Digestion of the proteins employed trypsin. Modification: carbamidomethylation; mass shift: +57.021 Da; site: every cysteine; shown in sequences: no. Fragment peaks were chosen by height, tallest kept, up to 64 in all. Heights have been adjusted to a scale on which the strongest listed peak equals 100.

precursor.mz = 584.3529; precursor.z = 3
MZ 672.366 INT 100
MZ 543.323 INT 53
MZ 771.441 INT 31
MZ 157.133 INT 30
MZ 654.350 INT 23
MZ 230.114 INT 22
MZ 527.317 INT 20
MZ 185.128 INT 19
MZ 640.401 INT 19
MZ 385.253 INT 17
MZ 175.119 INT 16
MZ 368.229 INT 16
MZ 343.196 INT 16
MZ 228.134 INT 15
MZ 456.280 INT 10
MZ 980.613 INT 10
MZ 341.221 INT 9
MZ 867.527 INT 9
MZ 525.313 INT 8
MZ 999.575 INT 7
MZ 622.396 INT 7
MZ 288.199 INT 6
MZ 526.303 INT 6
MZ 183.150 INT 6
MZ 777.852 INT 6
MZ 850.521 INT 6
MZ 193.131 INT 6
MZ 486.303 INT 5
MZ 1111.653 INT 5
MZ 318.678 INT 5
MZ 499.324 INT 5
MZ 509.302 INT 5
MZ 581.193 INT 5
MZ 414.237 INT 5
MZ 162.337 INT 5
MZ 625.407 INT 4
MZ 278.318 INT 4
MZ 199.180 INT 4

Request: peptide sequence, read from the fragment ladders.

The precursor's neutral mass is 1750.037 Da, given m/z 584.3529 and charge 3+.

y ladder, read from the C-terminal end, beginning with water plus a proton (19.018):
y1 175.119: +156.101 = R
y2 288.199: +113.080 = L/I
y3 385.253: +97.054 = P
y4 486.303: +101.050 = T
y5 543.323: +57.020 = G
y6 672.366: +129.043 = E
y7 771.441: +99.075 = V
y 1111.653: +340.212 = an unassigned stretch
Last y ion to whole peptide (MH+): 639.39 = an unassigned stretch

b series, read from the N-terminus, beginning at a proton (1.007):
b2 185.128: +184.121 = a mass that would fit A + L/I
b4 414.237: +229.109 = a mass that would fit Q + T
b5 527.317: +113.080 = L/I
b6 640.401: +113.084 = L/I
b8 867.527: +227.126 = a mass that would fit A + R, or L/I + N, or Q + V
b9 980.613: +113.086 = L/I

Partial sequence: [184.121][229.109]LL[227.126]LVEGTPLR. Each L may be isoleucine.

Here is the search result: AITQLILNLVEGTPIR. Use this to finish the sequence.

AI accounts for the 184.121 gap (calc. 184.121).
TQ accounts for the 229.109 gap (calc. 229.106).
LN accounts for the 227.126 gap (calc. 227.127).
Its calculated mass is 1750.035 Da, and the precursor gives 1750.037.

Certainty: confident, 99%
Annotated peaks:
175.12,y1 +R
288.20,y2 +I
385.25,y3 +P
193.13,y3++
486.30,y4 +T
543.32,y5 +G
672.37,y6 +E
771.44,y7 +V
1111.65,y10 +LNL
185.13,b2 +AI
414.24,b4 +TQ
527.32,b5 +L
640.40,b6 +I
867.53,b8 +LN
980.61,b9 +L
368.23,y3-NH3
525.31,y5-H2O
526.30,y5-NH3
654.35,y6-H2O
509.30,b5-H2O
622.40,b6-H2O
157.13,a2
499.32,a5
228.13,int LN
230.11,int TQ
341.22,int ILN
343.20,int ITQ
456.28,int ITQL